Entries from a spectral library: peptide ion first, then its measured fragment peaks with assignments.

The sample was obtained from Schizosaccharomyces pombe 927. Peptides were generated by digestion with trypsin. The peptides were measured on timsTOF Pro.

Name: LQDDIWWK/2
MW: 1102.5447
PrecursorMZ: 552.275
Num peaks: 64
249.155 19
269.107 14
296.198 19
298.150 15
330.186 14
331.183 15
333.191 25 y2
356.144 23
358.171 26
382.248 20
401.164 16
407.189 20
410.120 14
412.206 16
427.176 14
435.173 46
438.227 20
454.196 19 b4-18
455.174 15 b4-17
465.142 19
472.202 52 b4
487.229 32
494.859 21
502.249 18
516.764 19
517.310 34
519.272 49 y3
544.299 19
554.280 19
579.214 14
580.174 17
588.322 25
595.231 15
603.252 18
605.171 18
610.291 26
613.272 16
614.290 27
618.260 27
620.277 13
627.356 29
635.351 22
645.366 100
651.348 14
658.282 15
694.283 14
715.280 16
728.375 21
747.380 21 y5
756.200 27
758.446 21
758.466 50
790.464 35
792.456 14
819.430 23
822.432 14
862.405 25 y6
863.413 50
892.518 16
904.488 29
951.536 14
954.451 14
974.436 31
991.481 14
Match probability: 98%

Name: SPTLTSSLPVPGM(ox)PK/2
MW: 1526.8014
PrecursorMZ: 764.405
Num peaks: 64
256.129 10
286.135 13 b3
302.118 8 int. PGM(ox)
327.205 16 y3-64
371.228 7 a4
381.220 6 b4-18
395.230 5
399.226 16 b4
459.196 5
481.275 23 y5-64
482.260 10 b5-18
492.267 5
498.241 7 int. PVPGM(ox)
500.268 27 b5
508.263 9
530.238 5
545.273 69 y5
555.314 6
569.289 9 b6-18
587.302 9 b6
592.310 5
613.314 5
638.317 10
643.312 11
643.337 8
650.351 6
656.326 20 b7-18
657.782 5
671.807 5
674.337 13 b7
675.403 6
677.399 12 y7-64
678.335 5
683.386 5
703.338 10
720.898 5 y14^2
725.383 5
741.373 11
741.396 100 y7
741.400 9
751.396 17
755.357 7
755.860 10
755.911 6
759.426 6
769.406 18 b8-18
782.393 6
791.491 6
796.342 10
854.482 7 y8
855.484 14
867.379 18
941.510 19 y9
964.545 17 y10-64
966.452 6
967.459 11
984.538 5
992.428 5
1028.544 20 y10
1129.593 32 y11
1217.549 6
1313.598 32
1527.806 55 precursor
1727.010 5
Match probability: 99%